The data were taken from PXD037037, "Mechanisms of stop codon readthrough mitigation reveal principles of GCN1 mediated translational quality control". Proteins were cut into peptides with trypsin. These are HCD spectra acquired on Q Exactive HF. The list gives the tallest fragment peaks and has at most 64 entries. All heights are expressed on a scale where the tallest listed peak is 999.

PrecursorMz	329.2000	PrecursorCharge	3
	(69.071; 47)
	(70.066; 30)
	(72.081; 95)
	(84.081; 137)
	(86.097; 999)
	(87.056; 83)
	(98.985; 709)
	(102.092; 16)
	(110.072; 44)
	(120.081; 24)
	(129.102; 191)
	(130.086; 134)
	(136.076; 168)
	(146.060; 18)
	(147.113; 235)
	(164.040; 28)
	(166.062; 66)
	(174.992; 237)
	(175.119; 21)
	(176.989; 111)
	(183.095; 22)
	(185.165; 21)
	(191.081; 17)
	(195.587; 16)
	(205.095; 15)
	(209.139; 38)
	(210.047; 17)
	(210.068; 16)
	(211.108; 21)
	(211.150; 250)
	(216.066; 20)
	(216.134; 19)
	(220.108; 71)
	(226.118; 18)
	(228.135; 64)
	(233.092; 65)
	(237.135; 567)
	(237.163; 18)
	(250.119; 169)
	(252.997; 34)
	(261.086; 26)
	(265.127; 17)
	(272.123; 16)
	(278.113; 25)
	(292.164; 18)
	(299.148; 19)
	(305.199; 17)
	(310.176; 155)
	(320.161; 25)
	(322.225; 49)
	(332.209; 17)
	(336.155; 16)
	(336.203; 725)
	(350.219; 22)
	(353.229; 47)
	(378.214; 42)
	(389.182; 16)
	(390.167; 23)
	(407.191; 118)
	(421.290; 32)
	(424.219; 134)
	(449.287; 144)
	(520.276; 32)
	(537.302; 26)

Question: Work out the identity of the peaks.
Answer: imm. L/I 86.097, b3 336.203, b2 237.135, y1 147.113, y1-H2O 129.102, NY-CO internal 250.119, imm. Y 136.076, y2 310.176, b4 449.287, imm. K-NH3 84.081, y1-NH3 130.086, y3 424.219, y3-NH3 407.191, imm. V 72.081, imm. N 87.056, LN internal 228.135, imm. H 110.072, a2 209.139, y4-NH3 520.276, a4 421.290, y4 537.302, NY internal 278.113, HVI internal 350.219, y2-H2O 292.164

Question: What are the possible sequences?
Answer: VHVILNYK - almost certain, 99%

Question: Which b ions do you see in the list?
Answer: b2, b3 and b4.

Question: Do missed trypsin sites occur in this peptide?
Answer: It has none.